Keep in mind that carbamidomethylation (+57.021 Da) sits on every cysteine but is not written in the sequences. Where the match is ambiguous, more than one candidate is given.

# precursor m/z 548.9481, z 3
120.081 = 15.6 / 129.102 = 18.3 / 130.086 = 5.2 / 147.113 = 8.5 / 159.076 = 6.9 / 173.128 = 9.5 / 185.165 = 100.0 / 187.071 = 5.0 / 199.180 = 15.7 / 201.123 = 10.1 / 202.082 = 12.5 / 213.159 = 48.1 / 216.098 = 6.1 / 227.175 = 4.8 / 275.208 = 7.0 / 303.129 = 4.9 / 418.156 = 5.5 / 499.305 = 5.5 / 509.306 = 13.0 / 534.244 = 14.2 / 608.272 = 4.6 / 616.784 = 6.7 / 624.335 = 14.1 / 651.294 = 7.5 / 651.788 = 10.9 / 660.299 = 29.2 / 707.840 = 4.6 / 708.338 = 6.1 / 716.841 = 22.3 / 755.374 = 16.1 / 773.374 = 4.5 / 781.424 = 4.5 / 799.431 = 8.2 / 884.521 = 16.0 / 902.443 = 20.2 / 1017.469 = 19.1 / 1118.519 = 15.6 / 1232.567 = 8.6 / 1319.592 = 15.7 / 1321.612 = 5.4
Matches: {"VLISNTDFMDSFKK": "high"}
Modifications: none; Mass error: -0.3 ppm; Matched intensity: 87%; Backbone bonds with an ion: 11 of 13; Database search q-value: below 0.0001; Protein: Aminopeptidase (NEZAVI_LOCUS7688, A0A9P0MPH8); Taxon: Nezara viridula; Observed mass: 1643.822 Da
Matched peaks:
120.081 = 15.6 <imm. F> / 129.102 = 18.3 <y1-H2O> / 130.086 = 5.2 <y1-NH3> / 147.113 = 8.5 <y1> / 159.076 = 6.9 <?> / 173.128 = 9.5 <int. IS-CO> / 185.165 = 100.0 <a2> / 187.071 = 5.0 <?> / 199.180 = 15.7 <int. LI-CO> / 201.123 = 10.1 <int. IS> / 202.082 = 12.5 <int. SN> / 213.159 = 48.1 <b2> / 216.098 = 6.1 <int. NT> / 227.175 = 4.8 <int. LI> / 275.208 = 7.0 <y2> / 303.129 = 4.9 <int. SNT> / 418.156 = 5.5 <int. SNTD> / 499.305 = 5.5 <?> / 509.306 = 13.0 <y4> / 534.244 = 14.2 <?> / 608.272 = 4.6 <y10-NH3²⁺> / 616.784 = 6.7 <y10²⁺> / 624.335 = 14.1 <y5> / 651.294 = 7.5 <y11-H2O²⁺> / 651.788 = 10.9 <y11-NH3²⁺> / 660.299 = 29.2 <y11²⁺> / 707.840 = 4.6 <y12-H2O²⁺> / 708.338 = 6.1 <y12-H2O²⁺ M+1> / 716.841 = 22.3 <y12²⁺> / 755.374 = 16.1 <y6> / 773.374 = 4.5 <?> / 781.424 = 4.5 <?> / 799.431 = 8.2 <?> / 884.521 = 16.0 <?> / 902.443 = 20.2 <y7> / 1017.469 = 19.1 <y8> / 1118.519 = 15.6 <y9> / 1232.567 = 8.6 <y10> / 1319.592 = 15.7 <y11> / 1321.612 = 5.4 <?>

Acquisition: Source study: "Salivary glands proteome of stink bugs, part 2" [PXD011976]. The sample was sourced from Nezara viridula. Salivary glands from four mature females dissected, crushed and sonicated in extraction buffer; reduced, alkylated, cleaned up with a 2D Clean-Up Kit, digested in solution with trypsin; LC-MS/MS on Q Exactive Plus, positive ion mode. Experimental condition: material: salivary glands; sex and stage: mature female; extract: soluble protein extract, trypsin digest. Digestion was done with trypsin. Instrument for these spectra: Q Exactive Plus.